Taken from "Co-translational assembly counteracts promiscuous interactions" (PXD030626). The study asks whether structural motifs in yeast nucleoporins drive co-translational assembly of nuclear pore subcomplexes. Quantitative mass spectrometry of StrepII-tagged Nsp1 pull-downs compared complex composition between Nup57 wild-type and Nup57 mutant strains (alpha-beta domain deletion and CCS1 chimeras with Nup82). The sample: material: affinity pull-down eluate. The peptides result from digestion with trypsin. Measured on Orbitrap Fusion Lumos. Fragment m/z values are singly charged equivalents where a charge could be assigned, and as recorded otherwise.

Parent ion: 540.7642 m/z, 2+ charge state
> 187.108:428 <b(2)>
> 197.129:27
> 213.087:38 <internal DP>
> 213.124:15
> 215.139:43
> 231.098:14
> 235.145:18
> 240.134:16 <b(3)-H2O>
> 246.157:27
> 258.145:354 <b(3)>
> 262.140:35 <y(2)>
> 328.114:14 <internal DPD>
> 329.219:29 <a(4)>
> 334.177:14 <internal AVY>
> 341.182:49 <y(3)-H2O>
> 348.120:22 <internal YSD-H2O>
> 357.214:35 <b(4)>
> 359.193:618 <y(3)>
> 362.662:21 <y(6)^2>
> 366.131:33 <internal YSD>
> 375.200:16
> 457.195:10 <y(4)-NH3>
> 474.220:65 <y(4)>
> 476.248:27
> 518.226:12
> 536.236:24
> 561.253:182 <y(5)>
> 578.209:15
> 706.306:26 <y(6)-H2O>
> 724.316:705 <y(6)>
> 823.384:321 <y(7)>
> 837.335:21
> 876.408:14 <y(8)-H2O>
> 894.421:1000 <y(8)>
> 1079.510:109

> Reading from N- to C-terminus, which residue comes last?
K, lysine.

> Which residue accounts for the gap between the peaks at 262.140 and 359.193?
The gap equals 97.053 and corresponds to proline (P), which has a residue mass of 97.053.

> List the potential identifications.
SVAVYSDPDK - firm, 99%

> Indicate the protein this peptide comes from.
Urea amidolyase (DUR1,2, P32528), residues 659 to 668.